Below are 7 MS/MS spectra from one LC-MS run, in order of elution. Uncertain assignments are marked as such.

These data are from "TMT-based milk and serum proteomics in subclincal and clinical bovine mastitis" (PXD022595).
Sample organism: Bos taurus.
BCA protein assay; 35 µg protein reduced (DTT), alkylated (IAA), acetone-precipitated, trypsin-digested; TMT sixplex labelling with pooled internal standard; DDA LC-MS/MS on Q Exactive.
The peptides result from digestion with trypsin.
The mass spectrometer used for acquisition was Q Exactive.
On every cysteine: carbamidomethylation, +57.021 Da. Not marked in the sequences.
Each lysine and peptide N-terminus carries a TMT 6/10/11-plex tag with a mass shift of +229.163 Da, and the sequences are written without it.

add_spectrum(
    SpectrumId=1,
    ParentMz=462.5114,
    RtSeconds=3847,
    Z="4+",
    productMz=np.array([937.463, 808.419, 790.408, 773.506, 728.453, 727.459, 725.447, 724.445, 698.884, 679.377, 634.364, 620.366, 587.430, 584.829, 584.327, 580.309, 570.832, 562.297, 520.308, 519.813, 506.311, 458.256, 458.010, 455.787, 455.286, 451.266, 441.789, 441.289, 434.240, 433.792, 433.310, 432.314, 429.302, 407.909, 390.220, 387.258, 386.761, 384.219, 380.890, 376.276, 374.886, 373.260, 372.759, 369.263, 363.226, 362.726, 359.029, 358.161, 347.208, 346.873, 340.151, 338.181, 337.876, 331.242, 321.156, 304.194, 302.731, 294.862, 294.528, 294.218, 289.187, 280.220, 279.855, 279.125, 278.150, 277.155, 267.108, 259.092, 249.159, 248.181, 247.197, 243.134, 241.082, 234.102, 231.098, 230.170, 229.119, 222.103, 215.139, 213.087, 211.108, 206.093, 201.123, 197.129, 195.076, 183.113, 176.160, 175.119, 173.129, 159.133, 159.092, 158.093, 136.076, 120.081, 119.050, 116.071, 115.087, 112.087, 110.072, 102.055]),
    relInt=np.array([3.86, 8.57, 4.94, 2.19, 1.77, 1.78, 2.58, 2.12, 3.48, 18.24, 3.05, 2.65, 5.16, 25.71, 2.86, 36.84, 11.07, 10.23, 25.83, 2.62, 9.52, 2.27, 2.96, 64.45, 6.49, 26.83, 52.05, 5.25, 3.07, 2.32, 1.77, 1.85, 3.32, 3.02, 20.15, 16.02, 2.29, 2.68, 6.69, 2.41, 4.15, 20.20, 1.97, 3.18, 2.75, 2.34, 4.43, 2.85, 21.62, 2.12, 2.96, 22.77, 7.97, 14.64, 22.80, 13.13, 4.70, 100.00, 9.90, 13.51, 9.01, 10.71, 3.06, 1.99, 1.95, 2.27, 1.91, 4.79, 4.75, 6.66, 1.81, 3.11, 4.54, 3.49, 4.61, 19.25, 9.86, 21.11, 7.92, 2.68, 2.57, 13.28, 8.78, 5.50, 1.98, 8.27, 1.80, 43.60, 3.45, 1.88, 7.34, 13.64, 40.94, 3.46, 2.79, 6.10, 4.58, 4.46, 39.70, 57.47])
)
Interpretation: KWHEEVEIYR [99%]
Molecular formula: C80[13C]8H133N19[15N]2O22
Intensity explained: 61%
Backbone bonds with an ion: 9 of 9
Peak assignments: 175.12 [y1], 338.18 [y2], 451.27 [y3], 580.31 [y4], 679.38 [y5], 808.42 [y6], 937.46 [y7], 587.43 [b1], 294.22 [b1^2], 773.51 [b2], 387.26 [b2^2], 455.79 [b3^2], 304.19 [b3^3], 520.31 [b4^2], 347.21 [b4^3], 584.83 [b5^2], 390.22 [b5^3], 634.36 [b6^2], 698.88 [b7^2], 158.09 [y1-NH3], 321.16 [y2-NH3], 434.24 [y3-NH3], 562.30 [y4-H2O], 790.41 [y6-H2O], 458.01 [precursor-H2O^4], 458.26 [precursor-NH3^4], 201.12 [internal EV-CO], 211.11 [internal EV-H2O], 215.14 [internal EI-CO], 229.12 [internal EV], 231.10 [internal EE-CO], 241.08 [internal EE-H2O], 243.13 [internal EI], 249.16 [internal IY-CO], 259.09 [internal EE], 267.11 [internal HE], 277.16 [internal IY], 340.15 [internal EEV-H2O], 358.16 [internal EEV], 102.06 [E immonium], 110.07 [H immonium], 112.09 [R-NH3 immonium], 136.08 [Y immonium], 159.09 [W immonium], 230.17 [tag ion]

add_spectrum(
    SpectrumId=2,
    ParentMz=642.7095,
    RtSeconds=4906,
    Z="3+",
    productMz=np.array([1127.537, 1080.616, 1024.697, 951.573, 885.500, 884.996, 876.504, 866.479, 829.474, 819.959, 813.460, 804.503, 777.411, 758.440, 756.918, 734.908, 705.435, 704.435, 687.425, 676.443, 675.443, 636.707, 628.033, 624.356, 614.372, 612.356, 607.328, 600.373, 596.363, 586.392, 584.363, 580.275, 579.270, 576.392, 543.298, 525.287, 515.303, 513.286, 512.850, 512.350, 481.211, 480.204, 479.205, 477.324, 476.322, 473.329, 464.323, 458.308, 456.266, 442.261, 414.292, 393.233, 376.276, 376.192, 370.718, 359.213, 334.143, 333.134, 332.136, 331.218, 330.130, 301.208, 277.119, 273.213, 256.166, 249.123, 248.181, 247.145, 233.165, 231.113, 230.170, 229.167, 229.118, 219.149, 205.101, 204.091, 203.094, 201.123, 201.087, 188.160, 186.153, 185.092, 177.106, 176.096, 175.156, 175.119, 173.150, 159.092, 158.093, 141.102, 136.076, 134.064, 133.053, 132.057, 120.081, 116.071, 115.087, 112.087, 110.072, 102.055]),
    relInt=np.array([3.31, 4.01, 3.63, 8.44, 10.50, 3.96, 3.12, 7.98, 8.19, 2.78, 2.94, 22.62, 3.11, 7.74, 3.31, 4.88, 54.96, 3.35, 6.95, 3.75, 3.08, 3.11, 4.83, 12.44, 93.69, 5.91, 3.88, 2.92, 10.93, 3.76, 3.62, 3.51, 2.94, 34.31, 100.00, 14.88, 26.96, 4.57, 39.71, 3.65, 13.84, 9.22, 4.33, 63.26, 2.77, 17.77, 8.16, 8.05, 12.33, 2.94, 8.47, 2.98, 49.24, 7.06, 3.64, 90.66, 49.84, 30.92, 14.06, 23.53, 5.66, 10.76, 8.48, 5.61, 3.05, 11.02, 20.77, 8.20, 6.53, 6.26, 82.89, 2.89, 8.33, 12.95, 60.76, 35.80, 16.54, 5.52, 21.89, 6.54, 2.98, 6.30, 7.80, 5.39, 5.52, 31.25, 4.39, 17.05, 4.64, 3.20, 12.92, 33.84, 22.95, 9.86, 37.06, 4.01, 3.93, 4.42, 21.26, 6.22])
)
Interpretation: ALWTGALTPGRDAVLR [90%]
Molecular formula: C84[13C]4H145N24[15N]O23
Intensity explained: 15%
Backbone bonds with an ion: 9 of 15
Peak assignments: 175.12 [y1], 458.31 [y4], 442.26 [y8^2], 756.92 [y14^2], 813.46 [y15^2], 301.21 [b1], 414.29 [b2], 600.37 [b3], 758.44 [b5], 829.47 [b6], 734.91 [b12^2], 819.96 [b14^2], 876.50 [b15^2], 158.09 [y1-NH3], 866.48 [y8-NH3], 1080.62 [y10-NH3], 273.21 [a1], 636.71 [precursor-H2O^3], 112.09 [R-NH3 immonium], 159.09 [W immonium], 230.17 [tag ion]

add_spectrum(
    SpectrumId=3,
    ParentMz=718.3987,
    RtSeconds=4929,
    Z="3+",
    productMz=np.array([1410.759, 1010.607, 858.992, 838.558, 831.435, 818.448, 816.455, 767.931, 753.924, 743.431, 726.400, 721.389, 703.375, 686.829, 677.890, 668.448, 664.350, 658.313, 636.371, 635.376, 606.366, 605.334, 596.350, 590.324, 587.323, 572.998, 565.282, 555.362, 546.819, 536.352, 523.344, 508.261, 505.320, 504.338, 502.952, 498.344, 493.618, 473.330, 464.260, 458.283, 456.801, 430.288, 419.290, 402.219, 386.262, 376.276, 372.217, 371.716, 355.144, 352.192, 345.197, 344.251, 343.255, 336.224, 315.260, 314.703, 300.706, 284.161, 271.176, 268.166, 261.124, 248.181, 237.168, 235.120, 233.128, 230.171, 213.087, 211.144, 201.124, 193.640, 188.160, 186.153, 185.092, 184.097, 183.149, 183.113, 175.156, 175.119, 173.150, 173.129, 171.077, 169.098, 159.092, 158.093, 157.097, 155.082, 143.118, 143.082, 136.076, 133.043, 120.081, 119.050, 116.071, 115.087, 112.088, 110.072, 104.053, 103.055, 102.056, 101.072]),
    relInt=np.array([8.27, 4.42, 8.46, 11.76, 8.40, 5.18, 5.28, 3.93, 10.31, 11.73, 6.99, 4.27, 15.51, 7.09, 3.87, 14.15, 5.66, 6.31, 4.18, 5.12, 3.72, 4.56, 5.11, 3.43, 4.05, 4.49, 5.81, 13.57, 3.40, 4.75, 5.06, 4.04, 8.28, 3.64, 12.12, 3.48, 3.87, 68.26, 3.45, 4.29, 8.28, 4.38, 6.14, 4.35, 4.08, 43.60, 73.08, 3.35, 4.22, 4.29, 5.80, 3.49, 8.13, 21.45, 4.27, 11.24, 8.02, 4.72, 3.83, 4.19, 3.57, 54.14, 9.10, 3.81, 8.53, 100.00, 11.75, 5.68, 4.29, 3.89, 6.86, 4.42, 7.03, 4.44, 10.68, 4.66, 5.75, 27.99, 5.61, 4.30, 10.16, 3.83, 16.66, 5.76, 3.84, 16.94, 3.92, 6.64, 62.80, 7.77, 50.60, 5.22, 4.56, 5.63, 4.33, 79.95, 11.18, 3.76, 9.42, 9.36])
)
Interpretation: RLEDPSSEGDGILGPIIR [99%]
Molecular formula: C90[13C]4H158N25[15N]O31
Intensity explained: 29%
Backbone bonds with an ion: 11 of 17
Peak assignments: 175.12 [y1], 498.34 [y4], 555.36 [y5], 668.45 [y6], 838.56 [y8], 1010.61 [y10], 1410.76 [y14], 193.64 [b1^2], 314.70 [b3^2], 743.43 [b4], 372.22 [b4^2], 464.26 [b6^2], 658.31 [b10^2], 686.83 [b11^2], 158.09 [y1-NH3], 271.18 [y2-NH3], 605.33 [y12-NH3^2], 726.40 [b4-NH3], 102.06 [E immonium], 112.09 [R-NH3 immonium], 230.17 [tag ion]

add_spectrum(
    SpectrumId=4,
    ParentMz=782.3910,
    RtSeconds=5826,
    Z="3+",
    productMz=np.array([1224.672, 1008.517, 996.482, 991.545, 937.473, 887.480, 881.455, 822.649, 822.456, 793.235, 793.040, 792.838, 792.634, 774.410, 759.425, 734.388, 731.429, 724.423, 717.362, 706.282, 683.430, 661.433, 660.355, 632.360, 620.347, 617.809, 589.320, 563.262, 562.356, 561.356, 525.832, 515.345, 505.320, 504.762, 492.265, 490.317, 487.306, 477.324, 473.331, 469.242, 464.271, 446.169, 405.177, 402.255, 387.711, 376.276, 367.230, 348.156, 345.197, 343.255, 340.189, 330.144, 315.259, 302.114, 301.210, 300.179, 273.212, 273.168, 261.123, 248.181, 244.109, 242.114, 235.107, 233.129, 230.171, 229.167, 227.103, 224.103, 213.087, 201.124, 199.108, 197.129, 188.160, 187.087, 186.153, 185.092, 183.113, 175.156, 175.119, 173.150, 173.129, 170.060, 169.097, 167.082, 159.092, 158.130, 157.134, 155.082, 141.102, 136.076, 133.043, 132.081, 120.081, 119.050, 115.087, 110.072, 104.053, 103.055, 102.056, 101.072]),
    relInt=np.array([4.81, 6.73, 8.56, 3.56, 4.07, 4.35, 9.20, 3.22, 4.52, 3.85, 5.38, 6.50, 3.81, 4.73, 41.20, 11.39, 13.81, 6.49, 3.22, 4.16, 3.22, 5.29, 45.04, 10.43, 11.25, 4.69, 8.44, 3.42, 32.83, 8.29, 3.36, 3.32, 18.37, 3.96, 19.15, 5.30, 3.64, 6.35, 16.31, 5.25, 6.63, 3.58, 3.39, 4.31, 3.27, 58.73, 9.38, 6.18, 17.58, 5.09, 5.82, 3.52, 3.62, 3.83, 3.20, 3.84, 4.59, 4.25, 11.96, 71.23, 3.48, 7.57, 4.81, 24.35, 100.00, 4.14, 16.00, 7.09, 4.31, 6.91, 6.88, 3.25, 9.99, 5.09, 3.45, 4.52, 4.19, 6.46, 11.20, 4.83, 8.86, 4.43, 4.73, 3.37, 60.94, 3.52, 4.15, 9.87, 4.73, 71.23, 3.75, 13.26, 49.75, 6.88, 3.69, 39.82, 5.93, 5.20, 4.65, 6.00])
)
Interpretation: DFPAVPYSGWDFNDEK [99%]
Molecular formula: C104[13C]8H155N21[15N]2O32
Intensity explained: 51%
Backbone bonds with an ion: 11 of 15
Peak assignments: 376.28 [y1], 505.32 [y2], 620.35 [y3], 734.39 [y4], 881.46 [y5], 996.48 [y6], 345.20 [b1], 492.27 [b2], 589.32 [b3], 660.36 [b4], 759.43 [b5], 487.31 [y2-H2O], 717.36 [y4-NH3], 464.27 [a2], 632.36 [a4], 731.43 [a5], 330.14 [internal PYS-H2O], 348.16 [internal PYS], 405.18 [internal PYSG], 446.17 [internal SGWD], 706.28 [internal PYSGWD], 102.06 [E immonium], 120.08 [F immonium], 136.08 [Y immonium], 159.09 [W immonium], 230.17 [tag ion]

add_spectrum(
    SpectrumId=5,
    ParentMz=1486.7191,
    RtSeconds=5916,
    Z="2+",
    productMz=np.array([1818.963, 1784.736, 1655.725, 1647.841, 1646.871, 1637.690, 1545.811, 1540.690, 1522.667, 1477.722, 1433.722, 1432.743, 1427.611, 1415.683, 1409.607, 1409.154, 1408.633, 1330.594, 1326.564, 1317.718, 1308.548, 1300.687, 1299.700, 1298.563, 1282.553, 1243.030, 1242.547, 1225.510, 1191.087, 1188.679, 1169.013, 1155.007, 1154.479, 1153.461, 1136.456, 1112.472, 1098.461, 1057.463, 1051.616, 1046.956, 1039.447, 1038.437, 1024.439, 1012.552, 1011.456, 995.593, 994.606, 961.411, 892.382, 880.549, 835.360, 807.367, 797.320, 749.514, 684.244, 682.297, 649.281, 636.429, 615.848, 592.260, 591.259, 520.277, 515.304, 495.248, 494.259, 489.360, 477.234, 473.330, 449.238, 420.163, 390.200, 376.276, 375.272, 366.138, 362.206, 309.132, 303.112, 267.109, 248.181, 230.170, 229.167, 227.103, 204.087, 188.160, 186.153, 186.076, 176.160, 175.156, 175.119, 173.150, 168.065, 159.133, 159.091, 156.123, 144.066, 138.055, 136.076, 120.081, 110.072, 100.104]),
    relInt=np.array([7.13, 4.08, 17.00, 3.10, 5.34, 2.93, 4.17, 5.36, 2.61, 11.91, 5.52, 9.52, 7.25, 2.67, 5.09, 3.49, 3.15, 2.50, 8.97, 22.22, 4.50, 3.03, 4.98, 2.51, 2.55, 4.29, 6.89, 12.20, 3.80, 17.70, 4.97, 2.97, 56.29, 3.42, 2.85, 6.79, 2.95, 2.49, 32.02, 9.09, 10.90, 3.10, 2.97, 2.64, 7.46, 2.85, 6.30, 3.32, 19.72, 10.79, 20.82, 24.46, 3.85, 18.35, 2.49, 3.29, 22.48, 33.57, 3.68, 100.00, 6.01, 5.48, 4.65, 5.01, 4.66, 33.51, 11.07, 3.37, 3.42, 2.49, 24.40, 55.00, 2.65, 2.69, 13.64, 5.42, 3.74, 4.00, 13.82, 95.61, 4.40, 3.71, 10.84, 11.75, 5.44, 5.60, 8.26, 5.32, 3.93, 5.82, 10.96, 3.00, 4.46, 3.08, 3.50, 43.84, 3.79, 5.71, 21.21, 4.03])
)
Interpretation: CSDGWGFDATTLDEHGNMLFLK [99%]
Molecular formula: C126[13C]8H200N30[15N]2O40S2
Intensity explained: 77%
Backbone bonds with an ion: 21 of 21
Peak assignments: 376.28 [y1], 489.36 [y2], 636.43 [y3], 749.51 [y4], 880.55 [y5], 994.61 [y6], 1051.62 [y7], 1188.68 [y8], 1317.72 [y9], 1432.74 [y10], 1545.81 [y11], 1646.87 [y12], 1818.96 [y14], 1191.09 [y19^2], 390.20 [b1], 477.23 [b2], 592.26 [b3], 649.28 [b4], 835.36 [b5], 892.38 [b6], 1039.45 [b7], 1154.48 [b8], 1225.51 [b9], 1326.56 [b10], 1427.61 [b11], 1540.69 [b12], 1655.73 [b13], 961.41 [b15^2], 1046.96 [b17^2], 1112.47 [b18^2], 1169.01 [b19^2], 1242.55 [b20^2], 1299.70 [y9-H2O], 1300.69 [y9-NH3], 1136.46 [b8-H2O], 1308.55 [b10-H2O], 1409.61 [b11-H2O], 1522.67 [b12-H2O], 1637.69 [b13-H2O], 1038.44 [b17-NH3^2], 362.21 [a1], 449.24 [a2], 807.37 [a5], 1011.46 [a7], 1298.56 [a10], 1477.72 [precursor-H2O^2], 267.11 [internal EH], 303.11 [internal GNM], 309.13 [internal HGN], 110.07 [H immonium], 120.08 [F immonium], 159.09 [W immonium], 230.17 [tag ion]

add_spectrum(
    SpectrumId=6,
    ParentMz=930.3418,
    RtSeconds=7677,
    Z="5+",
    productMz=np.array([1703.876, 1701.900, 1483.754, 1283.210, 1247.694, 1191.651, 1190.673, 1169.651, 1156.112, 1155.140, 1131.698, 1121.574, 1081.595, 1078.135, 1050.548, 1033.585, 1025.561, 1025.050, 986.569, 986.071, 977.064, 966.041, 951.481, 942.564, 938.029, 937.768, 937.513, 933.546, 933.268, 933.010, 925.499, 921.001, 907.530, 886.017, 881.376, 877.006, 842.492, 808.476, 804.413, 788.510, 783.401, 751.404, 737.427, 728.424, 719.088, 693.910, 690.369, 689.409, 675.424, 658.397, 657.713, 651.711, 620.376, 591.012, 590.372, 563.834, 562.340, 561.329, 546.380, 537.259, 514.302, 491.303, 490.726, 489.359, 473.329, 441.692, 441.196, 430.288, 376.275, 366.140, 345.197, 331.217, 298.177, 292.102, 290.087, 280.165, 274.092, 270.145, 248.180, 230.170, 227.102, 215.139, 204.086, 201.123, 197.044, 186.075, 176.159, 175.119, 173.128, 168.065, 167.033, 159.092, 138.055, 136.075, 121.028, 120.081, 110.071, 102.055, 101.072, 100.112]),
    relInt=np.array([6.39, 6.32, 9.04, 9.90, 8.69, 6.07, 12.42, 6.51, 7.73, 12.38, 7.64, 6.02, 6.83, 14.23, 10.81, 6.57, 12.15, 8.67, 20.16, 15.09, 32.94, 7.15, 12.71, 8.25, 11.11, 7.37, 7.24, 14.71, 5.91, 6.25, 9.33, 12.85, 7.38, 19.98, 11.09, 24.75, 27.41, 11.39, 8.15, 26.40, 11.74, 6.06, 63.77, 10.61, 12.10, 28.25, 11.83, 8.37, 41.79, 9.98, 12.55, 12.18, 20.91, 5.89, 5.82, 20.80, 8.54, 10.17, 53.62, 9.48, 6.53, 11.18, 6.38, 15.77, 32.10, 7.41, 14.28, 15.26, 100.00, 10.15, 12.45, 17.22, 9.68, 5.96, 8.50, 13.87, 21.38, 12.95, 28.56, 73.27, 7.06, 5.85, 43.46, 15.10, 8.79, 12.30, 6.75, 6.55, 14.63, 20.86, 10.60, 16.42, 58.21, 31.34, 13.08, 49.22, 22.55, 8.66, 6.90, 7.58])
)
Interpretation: DPNKNVIFSPLSISIALAFLSLGAHDHTVTEILEGLK [90%]
Molecular formula: C205[13C]12H351N48[15N]3O60
Intensity explained: 53%
Backbone bonds with an ion: 21 of 36
Peak assignments: 376.28 [y1], 489.36 [y2], 546.38 [y3], 675.42 [y4], 788.51 [y5], 1131.70 [y8], 1025.05 [y17^2], 1081.60 [y18^2], 1155.14 [y19^2], 1190.67 [y20^2], 345.20 [b1], 514.30 [b5^2], 563.83 [b6^2], 620.38 [b7^2], 693.91 [b8^2], 737.43 [b9^2], 842.49 [b11^2], 886.02 [b12^2], 942.56 [b13^2], 986.07 [b14^2], 1078.14 [b16^2], 658.40 [y4-NH3], 728.42 [b9-H2O^2], 877.01 [b12-H2O^2], 933.55 [b13-H2O^2], 977.06 [b14-H2O^2], 173.13 [internal LS-CO], 201.12 [internal LS], 280.17 [internal SPL-H2O], 298.18 [internal SPL], 102.06 [E immonium], 110.07 [H immonium], 120.08 [F immonium], 230.17 [tag ion], 986.57 [b14^2 M+1], 1025.56 [y17^2 M+1]
Probable second peptide in the scan: TVMENFVAFVDK, charge 2, m/z 929.51; its peaks: 430.29 [b2], 491.30 [y2], 561.33 [b3], 590.37 [y3], 690.37 [b4], 804.41 [b5], 808.48 [y5], 951.48 [b6], 1050.55 [b7]

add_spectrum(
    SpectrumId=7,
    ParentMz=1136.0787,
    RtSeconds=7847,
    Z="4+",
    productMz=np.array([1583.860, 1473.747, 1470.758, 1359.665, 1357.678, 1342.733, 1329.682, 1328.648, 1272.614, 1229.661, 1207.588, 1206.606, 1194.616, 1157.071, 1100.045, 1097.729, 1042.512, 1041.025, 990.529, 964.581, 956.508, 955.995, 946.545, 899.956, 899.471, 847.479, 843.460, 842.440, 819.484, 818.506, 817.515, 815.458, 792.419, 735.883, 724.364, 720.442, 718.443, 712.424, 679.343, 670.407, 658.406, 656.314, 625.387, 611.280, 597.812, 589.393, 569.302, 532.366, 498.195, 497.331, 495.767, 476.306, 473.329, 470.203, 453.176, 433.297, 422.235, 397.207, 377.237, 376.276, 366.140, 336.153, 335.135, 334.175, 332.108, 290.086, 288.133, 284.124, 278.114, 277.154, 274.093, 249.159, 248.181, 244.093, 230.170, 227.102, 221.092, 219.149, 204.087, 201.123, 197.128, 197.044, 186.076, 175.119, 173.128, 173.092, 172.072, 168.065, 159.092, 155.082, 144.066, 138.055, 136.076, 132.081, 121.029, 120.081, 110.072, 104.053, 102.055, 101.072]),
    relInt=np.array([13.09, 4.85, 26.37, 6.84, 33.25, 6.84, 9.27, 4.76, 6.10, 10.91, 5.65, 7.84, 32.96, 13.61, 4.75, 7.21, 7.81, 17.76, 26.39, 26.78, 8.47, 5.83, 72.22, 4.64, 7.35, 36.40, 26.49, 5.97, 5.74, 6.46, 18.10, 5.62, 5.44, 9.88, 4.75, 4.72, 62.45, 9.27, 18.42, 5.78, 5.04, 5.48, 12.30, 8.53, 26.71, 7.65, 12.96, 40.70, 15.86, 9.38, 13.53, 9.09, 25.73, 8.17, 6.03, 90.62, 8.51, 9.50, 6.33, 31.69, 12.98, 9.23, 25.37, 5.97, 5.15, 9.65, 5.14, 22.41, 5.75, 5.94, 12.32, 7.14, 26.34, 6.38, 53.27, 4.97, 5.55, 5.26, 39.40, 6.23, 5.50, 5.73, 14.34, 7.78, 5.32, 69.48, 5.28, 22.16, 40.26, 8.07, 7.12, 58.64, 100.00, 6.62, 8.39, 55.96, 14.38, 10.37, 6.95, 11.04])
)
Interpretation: FVIEEVPGELM(ox)QEDLATDDVMLLDTWDQVFVWVGK [55%]; FVIEEVPGELMQEDLATDDVM(ox)LLDTWDQVFVWVGK [35%]
Same sequence; the site is what is uncertain.
Peak assignments (top candidate): 376.28 [y1], 433.30 [y2], 532.37 [y3], 817.52 [y5], 964.58 [y6], 377.24 [b1], 476.31 [b2], 589.39 [b3], 718.44 [b4], 847.48 [b5], 946.55 [b6], 1229.66 [b9], 1342.73 [b10], 819.48 [a5], 284.12 [internal PGE], 332.11 [internal TDD], 397.21 [internal PGEL], 101.07 [Q immonium], 102.06 [E immonium], 104.05 [M immonium], 120.08 [F immonium], 159.09 [W immonium], 230.17 [tag ion]